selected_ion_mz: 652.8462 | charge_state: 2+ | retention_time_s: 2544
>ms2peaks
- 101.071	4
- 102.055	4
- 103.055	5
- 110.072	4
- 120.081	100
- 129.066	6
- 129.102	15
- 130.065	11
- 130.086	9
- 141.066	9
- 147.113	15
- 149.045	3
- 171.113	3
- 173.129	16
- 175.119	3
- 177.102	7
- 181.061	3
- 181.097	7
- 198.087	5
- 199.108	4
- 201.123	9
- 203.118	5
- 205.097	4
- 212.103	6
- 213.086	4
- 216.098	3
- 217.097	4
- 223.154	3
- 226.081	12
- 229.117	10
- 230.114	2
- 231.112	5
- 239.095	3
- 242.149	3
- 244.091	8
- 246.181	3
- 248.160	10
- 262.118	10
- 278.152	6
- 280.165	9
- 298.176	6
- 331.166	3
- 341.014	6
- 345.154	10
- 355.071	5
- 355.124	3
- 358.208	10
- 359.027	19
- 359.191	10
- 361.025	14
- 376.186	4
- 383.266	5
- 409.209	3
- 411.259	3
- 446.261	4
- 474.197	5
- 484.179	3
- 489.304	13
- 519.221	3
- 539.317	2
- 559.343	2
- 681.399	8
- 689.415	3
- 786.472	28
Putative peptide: AGFNEPTVIQTK
Est. probability: 99%
Chemical formula: C58H93N15O19 | Precursor mass error: +0.5 ppm | Intensity explained: 66% | Backbone bonds with an ion: 6 of 11 | Species: Priestia megaterium
Annotated peaks:
imm. F	120.081
y7	786.472
internal TV-CO	173.129
y1	147.113
y1-H2O	129.102
y4	489.304
internal NE-H2O	226.081
y3-NH3	359.191
internal FN	262.118
y3-H2O	358.208
y2	248.160
y1-NH3	130.086
internal TV	201.123
internal PTV-H2O	280.165
internal NE	244.091
internal GF-CO	177.102
internal PT-H2O	181.097
internal PTV	298.176
internal QT-H2O	212.103
b2	129.066
a2	101.071
internal GF	205.097
internal PT	199.108
imm. E	102.055
internal PTVI	411.259
internal NE-CO	216.098
internal PT-CO	171.113
y6	689.415
internal IQ	242.149
b5	519.221
internal PTVIQ	539.317
internal QT	230.114

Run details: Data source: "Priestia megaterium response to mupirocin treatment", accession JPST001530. Material from Priestia megaterium NBRC 15308 = ATCC 14581 was analysed. The sample: strain: NBRC 15308 (ATCC 14581). Proteolytic enzyme: trypsin. MS instrument: Q Exactive.